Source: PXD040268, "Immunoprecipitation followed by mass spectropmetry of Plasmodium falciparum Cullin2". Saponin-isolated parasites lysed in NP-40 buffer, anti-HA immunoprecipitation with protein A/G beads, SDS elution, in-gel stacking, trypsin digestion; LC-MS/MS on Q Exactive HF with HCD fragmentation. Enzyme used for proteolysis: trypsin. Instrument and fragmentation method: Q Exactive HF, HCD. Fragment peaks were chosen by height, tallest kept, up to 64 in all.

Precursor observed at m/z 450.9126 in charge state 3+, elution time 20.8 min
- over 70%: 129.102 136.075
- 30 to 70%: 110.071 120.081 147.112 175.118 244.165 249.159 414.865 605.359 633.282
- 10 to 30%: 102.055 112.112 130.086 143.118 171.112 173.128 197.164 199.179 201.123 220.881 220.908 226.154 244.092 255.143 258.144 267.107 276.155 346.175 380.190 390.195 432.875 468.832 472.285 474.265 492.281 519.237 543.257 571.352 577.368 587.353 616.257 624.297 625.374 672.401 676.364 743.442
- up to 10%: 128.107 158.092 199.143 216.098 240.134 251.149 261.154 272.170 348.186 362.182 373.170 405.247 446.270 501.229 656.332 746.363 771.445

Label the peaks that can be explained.
Imm-E 102.06
y(1)-H2O 129.10
y(1)-NH3 130.09
Imm-Y 136.08
y(1) 147.11
y(2)-H2O 258.14
y(2) 276.16
y(3)-NH3 373.17
y(3) 390.20
b(3) 405.25
b(4)-H2O 474.27
b(4) 492.28
y(4)-H2O 501.23
y(4) 519.24
a(5) 577.37
b(5)-H2O 587.35
b(5) 605.36
y(5)-NH3 616.26
y(5) 633.28
y(6) 746.36

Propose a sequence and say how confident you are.
KLYSLINENEK, very strong

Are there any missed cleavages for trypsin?
The enzyme failed to cut after K1, giving a count of 1.